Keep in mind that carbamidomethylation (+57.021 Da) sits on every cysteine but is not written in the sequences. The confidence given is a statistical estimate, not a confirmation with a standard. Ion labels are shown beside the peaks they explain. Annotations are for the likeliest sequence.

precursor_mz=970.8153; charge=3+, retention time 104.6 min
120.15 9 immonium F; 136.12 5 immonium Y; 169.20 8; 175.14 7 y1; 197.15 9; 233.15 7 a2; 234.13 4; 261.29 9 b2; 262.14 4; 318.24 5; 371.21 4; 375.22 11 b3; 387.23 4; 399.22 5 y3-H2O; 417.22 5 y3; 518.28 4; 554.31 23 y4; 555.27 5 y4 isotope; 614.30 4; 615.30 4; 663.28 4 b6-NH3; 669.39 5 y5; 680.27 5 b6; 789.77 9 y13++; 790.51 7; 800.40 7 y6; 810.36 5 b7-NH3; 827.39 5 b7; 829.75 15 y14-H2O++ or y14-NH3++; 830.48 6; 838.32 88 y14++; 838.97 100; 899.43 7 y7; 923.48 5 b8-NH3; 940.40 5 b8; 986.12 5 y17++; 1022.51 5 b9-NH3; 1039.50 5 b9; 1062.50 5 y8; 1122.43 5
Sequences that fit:
#1 FLNFTGM[Oxidation]LVPVPPGFNTYVMDHIER [secure]
PTMs: oxidation on M7
Elemental formula: C135H200N32O36S2
Monoisotopic mass: 2909.4244 Da
Cleavages seen: 15 of 24
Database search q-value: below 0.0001
Observed mass: 2909.424 Da

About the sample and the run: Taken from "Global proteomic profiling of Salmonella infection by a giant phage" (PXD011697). The biological material was derived from Salmonella phage SPN3US. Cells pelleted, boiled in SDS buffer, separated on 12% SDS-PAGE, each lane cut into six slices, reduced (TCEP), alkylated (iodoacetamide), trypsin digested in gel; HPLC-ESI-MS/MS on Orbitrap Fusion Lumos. Proteins were digested with trypsin. The experiment used Orbitrap Fusion Lumos as its mass spectrometer. Fragments were measured at unit resolution, so match them within 0.5 m/z.